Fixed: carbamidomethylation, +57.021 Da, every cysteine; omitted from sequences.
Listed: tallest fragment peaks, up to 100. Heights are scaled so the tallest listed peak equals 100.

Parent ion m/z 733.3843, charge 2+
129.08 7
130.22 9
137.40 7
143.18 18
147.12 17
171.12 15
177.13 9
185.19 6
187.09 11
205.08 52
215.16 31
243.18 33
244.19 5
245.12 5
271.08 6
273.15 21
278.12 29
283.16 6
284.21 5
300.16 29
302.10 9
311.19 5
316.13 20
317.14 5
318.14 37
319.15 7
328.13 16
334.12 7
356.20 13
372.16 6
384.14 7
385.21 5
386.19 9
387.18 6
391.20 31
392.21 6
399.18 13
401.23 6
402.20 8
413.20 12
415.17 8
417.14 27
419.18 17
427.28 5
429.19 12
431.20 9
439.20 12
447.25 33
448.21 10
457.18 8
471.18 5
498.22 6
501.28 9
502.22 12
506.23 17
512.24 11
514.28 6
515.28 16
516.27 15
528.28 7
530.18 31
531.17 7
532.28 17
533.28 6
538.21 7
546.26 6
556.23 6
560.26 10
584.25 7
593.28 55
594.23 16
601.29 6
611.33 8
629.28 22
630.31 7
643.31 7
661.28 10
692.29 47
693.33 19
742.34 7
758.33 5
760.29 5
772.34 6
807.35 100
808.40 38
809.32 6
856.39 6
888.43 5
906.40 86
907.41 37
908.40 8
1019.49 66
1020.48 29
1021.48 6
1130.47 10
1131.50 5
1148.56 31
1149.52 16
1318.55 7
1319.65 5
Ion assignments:
y1 147.12
y2 278.12
y3 391.20
y4 506.23
y5 593.28
y6 692.29
y7 807.35
y8 906.40
y9 1019.49
y10 1148.56
b2 205.08
b3 318.14
b4 447.25
b5 560.26
b12 1319.65
y1-H2O 129.08
y8-H2O 888.43
y9-H2O^2+ 501.28
b2-H2O 187.09
b3-H2O 300.16
b4-H2O 429.19
a2 177.13
a4 419.18
a5 532.28
y3 iso1 392.21
b4 iso1 448.21
y5 iso1 594.23
y6 iso1 693.33
y7 iso1 808.40
y8 iso1 907.41
y9 iso1 1020.48
y10 iso1 1149.52
Hits:
* FGLELVDVSDLMK [very strong, 99%]
Mods: none; Calculated mass: 1464.7534 Da; Precursor error: +0.4 ppm; Explained intensity: 58%; Cleavages seen: 11 of 12; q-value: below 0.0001; From protein: Aspartate--tRNA(Asp/Asn) ligase (aspS, Q112K0); Residues: 296-308; Species: Trichodesmium erythraeum; Neutral mass: 1464.754 Da

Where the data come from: Biological source: Trichodesmium erythraeum IMS101. The sample: strain: IMS101. Digestion was done with trypsin. The spectra were recorded on Orbitrap Fusion. Expect fragment mass errors of up to 0.5 m/z.